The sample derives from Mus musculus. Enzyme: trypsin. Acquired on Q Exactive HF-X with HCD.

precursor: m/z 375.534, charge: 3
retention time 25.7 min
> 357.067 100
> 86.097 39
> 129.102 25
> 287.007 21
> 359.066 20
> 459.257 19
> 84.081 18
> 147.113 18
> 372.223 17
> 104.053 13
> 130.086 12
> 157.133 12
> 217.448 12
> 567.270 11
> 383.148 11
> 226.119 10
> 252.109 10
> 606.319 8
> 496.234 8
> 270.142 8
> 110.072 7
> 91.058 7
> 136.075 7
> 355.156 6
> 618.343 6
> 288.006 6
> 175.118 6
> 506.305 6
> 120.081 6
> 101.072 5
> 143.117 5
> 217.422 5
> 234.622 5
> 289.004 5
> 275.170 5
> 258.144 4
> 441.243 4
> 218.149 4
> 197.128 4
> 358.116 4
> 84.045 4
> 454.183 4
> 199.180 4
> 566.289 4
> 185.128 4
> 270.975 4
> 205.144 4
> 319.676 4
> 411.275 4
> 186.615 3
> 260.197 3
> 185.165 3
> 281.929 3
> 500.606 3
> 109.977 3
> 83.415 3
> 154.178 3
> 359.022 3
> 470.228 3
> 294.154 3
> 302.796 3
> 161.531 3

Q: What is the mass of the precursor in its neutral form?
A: The calculation (m/z − 1.00728) × 3 returns 1123.580 Da.

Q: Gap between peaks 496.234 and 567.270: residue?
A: It works out to 71.036, which fits alanine (A) (residue mass 71.037).

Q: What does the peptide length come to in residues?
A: A total of 11 residues.

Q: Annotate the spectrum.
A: y1 147.113 | y2 275.170 | y3 372.223 | y3(2+) 186.615 | y4 459.257 | b3 252.109 | b4 383.148 | b5 496.234 | b6 567.270 | y1-H2O 129.102 | y1-NH3 130.086 | y2-NH3 258.144 | y4-H2O 441.243 | a4 355.156 | imm Q-NH3 84.045 | imm K-NH3 84.081 | imm L/I 86.097 | imm Q 101.072 | imm M 104.053 | imm H 110.072

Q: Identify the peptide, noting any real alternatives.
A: GGHMIAVSPQK
Match confidence: 0.99
Lower-ranked matches: none

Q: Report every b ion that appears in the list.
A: b3, b4, b5 and b6.

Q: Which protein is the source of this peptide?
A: YEATS domain-containing protein 2 (Yeats2, Q3TUF7), residues 618 to 628.

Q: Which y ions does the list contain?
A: y1, y2, y3 and y4.